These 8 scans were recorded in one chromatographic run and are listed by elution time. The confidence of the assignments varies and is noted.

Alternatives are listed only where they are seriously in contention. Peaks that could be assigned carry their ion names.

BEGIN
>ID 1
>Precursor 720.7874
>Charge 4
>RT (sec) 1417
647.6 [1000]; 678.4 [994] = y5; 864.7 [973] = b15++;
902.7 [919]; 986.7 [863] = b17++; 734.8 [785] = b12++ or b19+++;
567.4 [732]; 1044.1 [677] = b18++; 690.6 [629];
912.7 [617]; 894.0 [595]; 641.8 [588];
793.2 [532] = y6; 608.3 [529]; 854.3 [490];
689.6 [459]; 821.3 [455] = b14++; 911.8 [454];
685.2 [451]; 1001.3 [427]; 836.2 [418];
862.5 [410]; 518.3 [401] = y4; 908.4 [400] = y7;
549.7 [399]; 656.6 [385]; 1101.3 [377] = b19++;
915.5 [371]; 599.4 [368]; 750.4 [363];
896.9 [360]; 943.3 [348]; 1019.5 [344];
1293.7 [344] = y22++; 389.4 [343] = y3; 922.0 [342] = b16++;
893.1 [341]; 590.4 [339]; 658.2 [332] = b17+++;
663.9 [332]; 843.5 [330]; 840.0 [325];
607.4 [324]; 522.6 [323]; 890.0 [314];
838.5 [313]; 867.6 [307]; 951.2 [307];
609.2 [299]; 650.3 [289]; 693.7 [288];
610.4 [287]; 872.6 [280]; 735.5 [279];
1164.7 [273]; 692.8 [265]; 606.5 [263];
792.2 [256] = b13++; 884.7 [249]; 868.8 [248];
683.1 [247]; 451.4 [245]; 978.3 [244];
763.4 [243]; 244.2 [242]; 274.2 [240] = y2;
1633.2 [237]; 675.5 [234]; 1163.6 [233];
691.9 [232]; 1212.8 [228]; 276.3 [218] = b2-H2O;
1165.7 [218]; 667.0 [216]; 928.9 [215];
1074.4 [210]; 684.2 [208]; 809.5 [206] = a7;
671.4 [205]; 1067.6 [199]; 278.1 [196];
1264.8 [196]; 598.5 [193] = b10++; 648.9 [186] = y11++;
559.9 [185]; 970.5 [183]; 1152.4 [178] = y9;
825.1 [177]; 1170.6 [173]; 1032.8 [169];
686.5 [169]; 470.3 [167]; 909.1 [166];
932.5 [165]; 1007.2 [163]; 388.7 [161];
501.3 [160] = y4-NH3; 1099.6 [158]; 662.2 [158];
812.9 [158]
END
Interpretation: RHLVC(cam)NGDQDC(cam)LDGSDEDDC(cam)EDVR as its M+1 isotope - 0.85
Protein's organism: Homo sapiens

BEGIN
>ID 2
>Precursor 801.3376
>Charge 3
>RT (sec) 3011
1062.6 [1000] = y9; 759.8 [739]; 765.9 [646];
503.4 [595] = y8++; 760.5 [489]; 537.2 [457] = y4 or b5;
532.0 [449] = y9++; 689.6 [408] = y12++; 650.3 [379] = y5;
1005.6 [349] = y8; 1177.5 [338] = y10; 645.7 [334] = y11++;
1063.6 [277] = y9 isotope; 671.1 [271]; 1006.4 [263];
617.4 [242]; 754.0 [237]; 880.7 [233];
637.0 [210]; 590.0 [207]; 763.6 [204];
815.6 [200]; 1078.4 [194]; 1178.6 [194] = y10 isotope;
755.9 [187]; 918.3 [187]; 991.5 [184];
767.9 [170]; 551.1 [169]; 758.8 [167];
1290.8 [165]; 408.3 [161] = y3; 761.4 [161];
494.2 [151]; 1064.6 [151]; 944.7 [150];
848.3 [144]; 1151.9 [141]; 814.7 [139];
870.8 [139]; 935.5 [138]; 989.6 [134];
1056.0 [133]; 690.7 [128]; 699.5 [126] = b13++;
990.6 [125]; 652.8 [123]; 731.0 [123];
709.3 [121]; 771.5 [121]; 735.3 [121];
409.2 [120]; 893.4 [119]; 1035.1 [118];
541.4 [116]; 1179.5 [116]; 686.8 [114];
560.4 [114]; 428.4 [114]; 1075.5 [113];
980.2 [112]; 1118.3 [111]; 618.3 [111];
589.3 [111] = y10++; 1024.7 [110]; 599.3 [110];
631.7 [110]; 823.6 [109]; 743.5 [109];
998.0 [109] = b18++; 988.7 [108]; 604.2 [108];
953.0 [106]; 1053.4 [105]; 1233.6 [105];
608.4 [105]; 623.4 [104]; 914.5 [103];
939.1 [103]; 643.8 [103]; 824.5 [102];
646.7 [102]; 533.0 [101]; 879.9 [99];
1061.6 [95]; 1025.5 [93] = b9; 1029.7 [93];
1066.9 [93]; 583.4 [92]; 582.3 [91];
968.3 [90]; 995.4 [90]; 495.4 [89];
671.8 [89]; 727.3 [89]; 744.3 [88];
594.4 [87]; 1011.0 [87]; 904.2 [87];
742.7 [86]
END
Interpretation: ATFGC(cam)H(ox)DGYSLDGPEEIEC(cam)TK - 0.65

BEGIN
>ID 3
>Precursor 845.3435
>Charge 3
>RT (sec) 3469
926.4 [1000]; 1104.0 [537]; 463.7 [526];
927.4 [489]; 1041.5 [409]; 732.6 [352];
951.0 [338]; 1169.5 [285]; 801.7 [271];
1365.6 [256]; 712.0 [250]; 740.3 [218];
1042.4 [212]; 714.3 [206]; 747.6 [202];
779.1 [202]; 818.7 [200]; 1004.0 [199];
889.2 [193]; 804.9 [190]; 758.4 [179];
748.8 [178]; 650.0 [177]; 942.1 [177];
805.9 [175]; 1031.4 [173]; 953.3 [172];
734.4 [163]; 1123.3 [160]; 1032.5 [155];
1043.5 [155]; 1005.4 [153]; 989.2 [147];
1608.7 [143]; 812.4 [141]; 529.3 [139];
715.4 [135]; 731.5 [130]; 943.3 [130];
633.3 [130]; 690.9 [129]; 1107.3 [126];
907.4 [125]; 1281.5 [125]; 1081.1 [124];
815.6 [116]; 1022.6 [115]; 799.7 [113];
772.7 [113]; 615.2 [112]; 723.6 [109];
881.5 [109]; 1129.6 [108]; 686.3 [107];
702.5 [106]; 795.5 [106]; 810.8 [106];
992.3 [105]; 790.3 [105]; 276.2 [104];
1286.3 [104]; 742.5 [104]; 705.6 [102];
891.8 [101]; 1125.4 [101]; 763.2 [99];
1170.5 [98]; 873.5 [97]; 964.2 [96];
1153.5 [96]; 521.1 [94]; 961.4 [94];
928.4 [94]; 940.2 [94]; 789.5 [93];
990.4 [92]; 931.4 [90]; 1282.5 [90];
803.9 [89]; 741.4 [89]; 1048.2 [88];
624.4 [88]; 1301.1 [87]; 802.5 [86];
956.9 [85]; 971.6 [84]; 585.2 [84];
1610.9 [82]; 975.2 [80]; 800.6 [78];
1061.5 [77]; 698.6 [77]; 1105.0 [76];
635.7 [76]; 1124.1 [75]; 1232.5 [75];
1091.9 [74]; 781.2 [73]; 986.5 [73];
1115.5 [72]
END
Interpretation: no reliable match

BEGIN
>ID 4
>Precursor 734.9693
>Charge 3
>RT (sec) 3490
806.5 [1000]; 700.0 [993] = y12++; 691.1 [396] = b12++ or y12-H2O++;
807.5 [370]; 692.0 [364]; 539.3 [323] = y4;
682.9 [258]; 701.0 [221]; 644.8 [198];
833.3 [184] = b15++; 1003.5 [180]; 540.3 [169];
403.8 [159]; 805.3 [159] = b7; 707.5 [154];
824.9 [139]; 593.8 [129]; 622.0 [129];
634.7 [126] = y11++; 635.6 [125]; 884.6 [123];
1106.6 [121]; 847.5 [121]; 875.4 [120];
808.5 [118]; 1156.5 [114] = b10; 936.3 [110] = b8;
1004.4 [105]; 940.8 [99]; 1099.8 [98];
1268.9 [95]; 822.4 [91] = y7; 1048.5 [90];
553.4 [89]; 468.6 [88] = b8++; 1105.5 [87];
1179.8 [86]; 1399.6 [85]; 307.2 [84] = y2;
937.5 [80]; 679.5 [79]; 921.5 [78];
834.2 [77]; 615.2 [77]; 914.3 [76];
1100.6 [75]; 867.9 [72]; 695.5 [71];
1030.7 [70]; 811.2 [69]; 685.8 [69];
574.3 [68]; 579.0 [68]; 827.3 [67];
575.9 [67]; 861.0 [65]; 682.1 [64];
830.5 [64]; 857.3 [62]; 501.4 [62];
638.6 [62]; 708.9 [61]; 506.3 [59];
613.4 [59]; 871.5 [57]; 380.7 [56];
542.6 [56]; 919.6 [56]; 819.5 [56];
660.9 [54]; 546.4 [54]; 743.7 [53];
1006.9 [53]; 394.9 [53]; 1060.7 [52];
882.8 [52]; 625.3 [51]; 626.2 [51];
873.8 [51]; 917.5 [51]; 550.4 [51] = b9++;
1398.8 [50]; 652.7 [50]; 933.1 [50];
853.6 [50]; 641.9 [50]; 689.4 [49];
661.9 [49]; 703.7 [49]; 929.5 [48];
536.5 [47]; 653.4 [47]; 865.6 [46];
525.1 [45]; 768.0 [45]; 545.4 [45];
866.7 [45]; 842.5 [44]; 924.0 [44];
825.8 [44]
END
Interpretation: MHSMNGFMYGNQ(-nh3)P(ox)GLTMC(cam)K - 0.55; or MHSMNGFMYGNQ(-nh3)PGLTM(ox)C(cam)K - 0.10
The fragments leave the site open.

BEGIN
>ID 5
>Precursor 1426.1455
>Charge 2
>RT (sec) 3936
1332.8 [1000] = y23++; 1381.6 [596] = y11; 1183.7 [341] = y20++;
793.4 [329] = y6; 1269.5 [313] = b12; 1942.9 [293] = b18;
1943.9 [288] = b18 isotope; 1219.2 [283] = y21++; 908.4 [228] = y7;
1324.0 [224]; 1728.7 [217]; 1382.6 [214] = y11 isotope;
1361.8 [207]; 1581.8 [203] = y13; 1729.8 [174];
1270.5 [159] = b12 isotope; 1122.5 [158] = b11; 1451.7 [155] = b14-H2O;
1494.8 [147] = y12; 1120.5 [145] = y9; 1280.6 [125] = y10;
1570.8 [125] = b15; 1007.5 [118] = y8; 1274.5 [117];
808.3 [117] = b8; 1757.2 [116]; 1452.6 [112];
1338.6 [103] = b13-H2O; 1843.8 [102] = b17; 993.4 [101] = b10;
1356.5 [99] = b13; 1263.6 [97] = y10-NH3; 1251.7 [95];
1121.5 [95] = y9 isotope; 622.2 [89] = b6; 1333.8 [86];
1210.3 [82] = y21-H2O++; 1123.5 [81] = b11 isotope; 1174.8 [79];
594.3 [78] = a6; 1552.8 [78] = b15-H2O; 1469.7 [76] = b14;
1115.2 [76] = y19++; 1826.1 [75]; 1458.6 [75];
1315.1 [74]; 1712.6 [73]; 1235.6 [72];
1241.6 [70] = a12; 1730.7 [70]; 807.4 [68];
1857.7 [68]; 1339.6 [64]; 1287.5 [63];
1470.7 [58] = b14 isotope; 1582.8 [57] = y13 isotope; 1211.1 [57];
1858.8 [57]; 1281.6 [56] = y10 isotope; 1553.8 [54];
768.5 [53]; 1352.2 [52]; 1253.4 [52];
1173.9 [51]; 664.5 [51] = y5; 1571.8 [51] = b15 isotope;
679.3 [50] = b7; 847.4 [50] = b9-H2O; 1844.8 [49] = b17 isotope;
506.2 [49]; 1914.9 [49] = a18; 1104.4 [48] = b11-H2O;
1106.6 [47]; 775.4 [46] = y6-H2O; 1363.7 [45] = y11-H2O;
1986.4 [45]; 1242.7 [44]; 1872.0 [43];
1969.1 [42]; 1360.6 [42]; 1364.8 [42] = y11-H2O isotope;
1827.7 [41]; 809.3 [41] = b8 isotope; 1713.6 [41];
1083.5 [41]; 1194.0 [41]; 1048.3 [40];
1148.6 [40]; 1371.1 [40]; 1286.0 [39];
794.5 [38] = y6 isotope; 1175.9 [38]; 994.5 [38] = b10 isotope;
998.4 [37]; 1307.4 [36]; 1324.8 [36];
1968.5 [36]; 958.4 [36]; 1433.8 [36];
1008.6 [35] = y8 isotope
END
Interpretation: ADVQAHGEGQEFSITC(cam)LVDEEEMKK as its M+1 isotope - 0.90
Protein's organism: Homo sapiens

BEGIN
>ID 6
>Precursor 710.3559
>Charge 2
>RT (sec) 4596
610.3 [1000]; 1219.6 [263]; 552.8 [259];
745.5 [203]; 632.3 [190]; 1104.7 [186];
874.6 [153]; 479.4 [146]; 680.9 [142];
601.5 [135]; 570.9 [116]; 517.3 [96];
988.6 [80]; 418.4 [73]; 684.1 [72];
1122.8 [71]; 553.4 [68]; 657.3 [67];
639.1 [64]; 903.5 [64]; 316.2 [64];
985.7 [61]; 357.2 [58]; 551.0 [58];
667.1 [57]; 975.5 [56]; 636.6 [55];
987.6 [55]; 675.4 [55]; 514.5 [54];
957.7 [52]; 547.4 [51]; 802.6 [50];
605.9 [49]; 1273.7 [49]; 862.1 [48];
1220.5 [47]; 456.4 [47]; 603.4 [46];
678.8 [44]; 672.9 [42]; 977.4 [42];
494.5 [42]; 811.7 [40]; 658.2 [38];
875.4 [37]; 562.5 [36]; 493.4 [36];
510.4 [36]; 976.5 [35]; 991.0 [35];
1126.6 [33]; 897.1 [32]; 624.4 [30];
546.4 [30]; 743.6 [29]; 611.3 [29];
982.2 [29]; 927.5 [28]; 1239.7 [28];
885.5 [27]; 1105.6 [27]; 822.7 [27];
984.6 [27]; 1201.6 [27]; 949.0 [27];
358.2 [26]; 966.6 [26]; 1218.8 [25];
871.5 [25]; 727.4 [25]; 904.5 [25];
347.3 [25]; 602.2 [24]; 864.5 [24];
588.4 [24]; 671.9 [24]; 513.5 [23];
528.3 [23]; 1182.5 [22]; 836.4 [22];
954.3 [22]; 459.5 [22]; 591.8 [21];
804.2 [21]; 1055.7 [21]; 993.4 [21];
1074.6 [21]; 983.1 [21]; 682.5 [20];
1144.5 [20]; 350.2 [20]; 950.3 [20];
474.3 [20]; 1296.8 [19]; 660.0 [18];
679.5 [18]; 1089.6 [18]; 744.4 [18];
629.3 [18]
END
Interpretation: no confident match

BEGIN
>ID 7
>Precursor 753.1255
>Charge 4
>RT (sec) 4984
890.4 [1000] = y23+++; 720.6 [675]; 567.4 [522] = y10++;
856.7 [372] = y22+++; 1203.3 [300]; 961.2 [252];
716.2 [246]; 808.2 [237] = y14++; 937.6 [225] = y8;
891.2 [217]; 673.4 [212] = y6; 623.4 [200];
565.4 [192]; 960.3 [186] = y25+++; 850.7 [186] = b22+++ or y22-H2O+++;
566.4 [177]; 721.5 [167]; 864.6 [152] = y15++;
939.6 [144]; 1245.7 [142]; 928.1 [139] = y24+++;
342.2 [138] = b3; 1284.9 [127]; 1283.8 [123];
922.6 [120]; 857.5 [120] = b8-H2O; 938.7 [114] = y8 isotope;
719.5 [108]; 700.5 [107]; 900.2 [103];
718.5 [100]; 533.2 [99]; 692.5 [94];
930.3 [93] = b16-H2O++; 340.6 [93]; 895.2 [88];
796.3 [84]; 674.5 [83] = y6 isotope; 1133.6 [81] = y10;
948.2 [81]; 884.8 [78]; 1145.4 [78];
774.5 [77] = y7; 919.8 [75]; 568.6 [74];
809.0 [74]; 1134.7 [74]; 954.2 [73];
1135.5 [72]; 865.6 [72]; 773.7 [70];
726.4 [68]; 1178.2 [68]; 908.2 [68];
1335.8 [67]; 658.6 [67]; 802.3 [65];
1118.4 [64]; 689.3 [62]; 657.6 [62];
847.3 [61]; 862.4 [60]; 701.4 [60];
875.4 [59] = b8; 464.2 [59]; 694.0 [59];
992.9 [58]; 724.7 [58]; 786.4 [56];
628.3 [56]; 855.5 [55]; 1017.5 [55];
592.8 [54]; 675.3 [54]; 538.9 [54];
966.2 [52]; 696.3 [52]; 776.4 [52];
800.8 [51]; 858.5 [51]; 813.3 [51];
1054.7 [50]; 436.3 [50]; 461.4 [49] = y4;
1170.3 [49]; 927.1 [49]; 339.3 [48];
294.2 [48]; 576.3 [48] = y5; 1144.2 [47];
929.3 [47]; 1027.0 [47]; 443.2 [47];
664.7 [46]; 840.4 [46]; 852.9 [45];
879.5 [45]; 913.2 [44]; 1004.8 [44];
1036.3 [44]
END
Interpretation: MPITYDN(-nh3)GFLFIHTDKPVYTPDQSVK - 0.70

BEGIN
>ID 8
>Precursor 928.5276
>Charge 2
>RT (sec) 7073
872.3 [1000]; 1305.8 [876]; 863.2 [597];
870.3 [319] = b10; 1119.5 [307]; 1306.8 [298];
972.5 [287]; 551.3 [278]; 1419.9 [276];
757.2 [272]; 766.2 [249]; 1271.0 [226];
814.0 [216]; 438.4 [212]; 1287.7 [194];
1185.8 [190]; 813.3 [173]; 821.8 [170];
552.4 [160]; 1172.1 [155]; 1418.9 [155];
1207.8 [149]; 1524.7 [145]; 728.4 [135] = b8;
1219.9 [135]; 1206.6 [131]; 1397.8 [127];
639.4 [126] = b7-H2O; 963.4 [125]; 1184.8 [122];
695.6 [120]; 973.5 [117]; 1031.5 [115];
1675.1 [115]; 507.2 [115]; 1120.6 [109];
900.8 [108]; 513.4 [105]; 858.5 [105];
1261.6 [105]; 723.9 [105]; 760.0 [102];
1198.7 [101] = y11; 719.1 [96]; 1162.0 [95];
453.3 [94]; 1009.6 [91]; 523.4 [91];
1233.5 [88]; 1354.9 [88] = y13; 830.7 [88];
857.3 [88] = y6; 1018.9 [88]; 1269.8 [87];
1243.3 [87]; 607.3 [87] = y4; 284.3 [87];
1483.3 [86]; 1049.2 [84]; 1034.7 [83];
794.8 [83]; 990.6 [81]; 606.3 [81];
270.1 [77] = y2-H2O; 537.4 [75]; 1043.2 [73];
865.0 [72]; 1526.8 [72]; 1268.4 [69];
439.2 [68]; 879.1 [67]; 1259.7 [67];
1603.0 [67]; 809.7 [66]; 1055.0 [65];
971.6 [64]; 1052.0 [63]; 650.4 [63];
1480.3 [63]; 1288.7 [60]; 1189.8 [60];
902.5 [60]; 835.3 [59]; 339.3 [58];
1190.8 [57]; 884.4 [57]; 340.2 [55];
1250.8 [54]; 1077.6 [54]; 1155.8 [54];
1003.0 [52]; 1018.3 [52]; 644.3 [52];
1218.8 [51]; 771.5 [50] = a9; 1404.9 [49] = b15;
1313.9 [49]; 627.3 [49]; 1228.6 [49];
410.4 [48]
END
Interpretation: VRGSTGVAAAAGLHRYLR as its M+1 isotope - 0.65

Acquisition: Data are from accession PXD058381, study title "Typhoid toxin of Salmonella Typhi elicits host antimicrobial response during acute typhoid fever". The sample was taken from Homo sapiens. Plasma immunodepleted of 14 abundant proteins (MARS-14), acetone precipitated, S-Trap trypsin digestion; nanoLC (125 min gradient, C18) on Orbitrap Elite, label-free quantification with MaxQuant. Sample conditions: material: blood plasma, immunodepleted of 14 abundant proteins. The enzyme used for digestion was trypsin. Spectra were acquired by CID fragmentation; the instrument was LTQ Orbitrap Elite. MS2 resolution: low (0.5 m/z tolerance).